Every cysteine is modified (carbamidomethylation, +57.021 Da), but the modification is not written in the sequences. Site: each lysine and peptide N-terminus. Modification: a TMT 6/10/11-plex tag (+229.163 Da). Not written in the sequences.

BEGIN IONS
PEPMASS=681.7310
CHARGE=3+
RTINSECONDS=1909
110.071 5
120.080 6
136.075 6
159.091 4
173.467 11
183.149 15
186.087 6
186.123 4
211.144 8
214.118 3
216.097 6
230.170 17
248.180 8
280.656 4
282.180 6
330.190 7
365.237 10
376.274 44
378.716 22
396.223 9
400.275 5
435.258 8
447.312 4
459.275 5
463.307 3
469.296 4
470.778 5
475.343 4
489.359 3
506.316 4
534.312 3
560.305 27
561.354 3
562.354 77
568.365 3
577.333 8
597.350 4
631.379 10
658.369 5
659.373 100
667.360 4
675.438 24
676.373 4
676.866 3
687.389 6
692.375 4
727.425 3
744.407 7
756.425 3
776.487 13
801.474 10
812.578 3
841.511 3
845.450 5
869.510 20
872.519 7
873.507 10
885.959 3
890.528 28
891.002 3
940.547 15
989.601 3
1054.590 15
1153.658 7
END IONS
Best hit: AVCVPIANVNTLWK (0.99)
Modified residues: only the fixed ones
Calculated monoisotopic mass: 2042.1752 Da
Precursor mass error: -2.0 ppm
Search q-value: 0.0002
Protein match: mRNA 3'-end-processing protein RNA14 (CTHT_0016880, G0S2D8)
Location: 325-338
Species: Chaetomium thermophilum
Precursor neutral mass: 2042.171 Da
Residues whose order the peaks leave open: A1-V2
Peaks accounted for: y1 at 376.274 | y2 at 562.354 | y3 at 675.438 | y4 at 776.487 | y5 at 890.528 | y6 at 989.601 | b2 at 400.275 | b3 at 560.305 | b4 at 659.373 | b5 at 756.425 | b6 at 869.510 | b7 at 940.547 | b8 at 1054.590 | b9 at 1153.658 | y5-H2O at 872.519 | y5-NH3 at 873.507 | a4 at 631.379 | a6 at 841.511 | internal PI-CO at 183.149 | internal AN at 186.087 | internal NV-CO at 186.123 | internal PI at 211.144 | internal NV at 214.118 | internal NT at 216.097 | internal PIA at 282.180 | internal PIAN at 396.223 | imm W at 159.091 | intact tag at 230.170

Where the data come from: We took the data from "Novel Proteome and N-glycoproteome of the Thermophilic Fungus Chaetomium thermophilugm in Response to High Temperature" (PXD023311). The sample comes from Thermochaetoides thermophila. The digest was prepared with trypsin. Which instrument and fragmentation? Q Exactive Plus and HCD.